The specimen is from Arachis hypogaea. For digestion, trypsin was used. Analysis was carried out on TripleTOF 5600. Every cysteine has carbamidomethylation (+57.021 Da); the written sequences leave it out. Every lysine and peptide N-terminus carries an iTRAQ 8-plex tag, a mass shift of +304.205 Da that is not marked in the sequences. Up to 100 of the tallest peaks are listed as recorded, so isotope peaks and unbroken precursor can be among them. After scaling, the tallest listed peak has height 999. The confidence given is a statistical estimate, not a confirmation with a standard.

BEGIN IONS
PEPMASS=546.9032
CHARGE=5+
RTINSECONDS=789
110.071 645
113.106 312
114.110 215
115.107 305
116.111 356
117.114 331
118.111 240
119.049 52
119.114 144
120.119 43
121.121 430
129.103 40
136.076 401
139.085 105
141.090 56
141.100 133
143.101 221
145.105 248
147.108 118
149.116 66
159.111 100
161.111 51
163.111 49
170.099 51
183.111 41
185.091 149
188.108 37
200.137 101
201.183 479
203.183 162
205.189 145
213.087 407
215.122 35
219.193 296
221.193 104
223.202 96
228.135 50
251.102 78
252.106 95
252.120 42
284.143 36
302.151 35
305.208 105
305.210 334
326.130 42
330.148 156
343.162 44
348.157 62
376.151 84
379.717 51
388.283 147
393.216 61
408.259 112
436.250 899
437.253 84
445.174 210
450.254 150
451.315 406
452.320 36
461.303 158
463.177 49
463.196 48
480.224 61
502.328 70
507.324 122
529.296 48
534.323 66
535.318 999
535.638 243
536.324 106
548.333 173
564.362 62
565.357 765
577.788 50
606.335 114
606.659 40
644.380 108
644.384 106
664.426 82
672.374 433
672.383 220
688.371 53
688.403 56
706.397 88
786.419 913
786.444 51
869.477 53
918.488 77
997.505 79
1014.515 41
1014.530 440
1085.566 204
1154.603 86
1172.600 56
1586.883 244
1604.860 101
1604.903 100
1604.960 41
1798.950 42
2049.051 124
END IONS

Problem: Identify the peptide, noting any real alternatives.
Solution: MVHNIDASKPDYSVNK
How sure: 99%

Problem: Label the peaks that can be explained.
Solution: y1 = 451.315 | y2 = 565.357 | y3 = 664.426 | b1 = 436.250 | b2 = 535.318 | b3 = 672.383 | b4 = 786.419 | b5++ = 450.254 | b6 = 1014.530 | b7 = 1085.566 | b8 = 1172.600 | b9 = 1604.903 | b9+++ = 535.638 | b11+++ = 606.335 | b6-NH3 = 997.505 | b8-H2O = 1154.603 | b8-H2O++ = 577.788 | b9-H2O = 1586.883 | b11-H2O = 1798.950 | b13-H2O = 2049.051 | a1 = 408.259 | a2 = 507.324 | a3 = 644.384 | int PD-CO = 185.091 | int NI-CO = 200.137 | int PD = 213.087 | int NI = 228.135 | int YS = 251.102 | int HN = 252.106 | int NID = 343.162 | int PDY = 376.151 | int PDYS = 463.177 | int DASK = 706.397 | immonium H = 110.071 | immonium Y = 136.076 | whole tag = 305.210 | reporter = 113.106 | reporter = 114.110 | reporter = 115.107 | reporter = 116.111 | reporter = 117.114 | reporter = 118.111 | reporter = 119.114 | reporter = 120.119 | reporter = 121.121 | b1 isotope = 437.253 | y1 isotope = 452.320 | b2 isotope = 536.324

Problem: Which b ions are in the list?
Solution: b1, b2, b3, b4, b5, b6, b7, b8, b9 and b11.

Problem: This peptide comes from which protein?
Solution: Cupin type-1 domain-containing protein (Ahy_B03g062349, A0A444ZU18), residues 189 to 204.

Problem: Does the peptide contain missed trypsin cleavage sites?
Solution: Count: 0.

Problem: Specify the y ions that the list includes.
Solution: y1, y2 and y3.